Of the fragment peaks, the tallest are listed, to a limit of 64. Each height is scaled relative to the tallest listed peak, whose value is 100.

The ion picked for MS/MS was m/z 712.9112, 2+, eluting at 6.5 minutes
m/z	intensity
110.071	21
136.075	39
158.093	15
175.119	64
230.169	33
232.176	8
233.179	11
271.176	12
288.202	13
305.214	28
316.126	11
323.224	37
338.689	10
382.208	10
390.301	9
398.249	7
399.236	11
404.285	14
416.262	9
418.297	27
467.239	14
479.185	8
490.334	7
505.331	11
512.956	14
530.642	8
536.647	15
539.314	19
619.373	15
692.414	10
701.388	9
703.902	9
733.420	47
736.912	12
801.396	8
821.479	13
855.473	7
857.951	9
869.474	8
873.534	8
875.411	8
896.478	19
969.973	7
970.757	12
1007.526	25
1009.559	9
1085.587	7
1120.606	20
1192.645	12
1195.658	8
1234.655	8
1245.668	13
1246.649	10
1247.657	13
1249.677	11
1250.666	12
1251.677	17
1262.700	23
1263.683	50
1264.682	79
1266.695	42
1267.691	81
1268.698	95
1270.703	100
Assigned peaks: 175.119 y1 | 733.420 b4 | 136.075 imm. Y | 305.214 whole tag | 418.297 b1 | 1007.526 y8 | 1120.606 b7-NH3 | 896.478 b5 | 158.093 y1-NH3 | 619.373 b3 | 288.202 y2 | 271.176 y2-NH3 | 316.126 int. SNN | 505.331 b2 | 399.236 y3-NH3 | 692.414 y5 | 703.902 parent-H2O++ | 1009.559 b6 | 390.301 a1 | 416.262 y3 | 479.185 int. SNNY | 398.249 y3-H2O
Proposed peptides: {"[TMTpro]-LSNNYLQIR": 0.99}
Chemical formula: C57[13C]7H106N16[15N]2O18; Calculated mass: 1423.8108 Da; Mass error: -2.1 ppm; Cleavages seen: 8 of 8; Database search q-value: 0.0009; Source protein: Neural cell adhesion molecule 1 (NCAM1, P13591); Species: Homo sapiens; Precursor neutral mass: 1423.808 Da; Order not shown by the fragments: none

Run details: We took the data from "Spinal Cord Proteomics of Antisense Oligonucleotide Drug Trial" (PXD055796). Material from Homo sapiens was analysed. Experimental condition: run type: fraction series; material: spinal cord tissue; extract: high-pH reversed-phase peptide fraction; fraction: 06. Digestion protease: trypsin. MS/MS on Orbitrap Astral, fragmentation by HCD.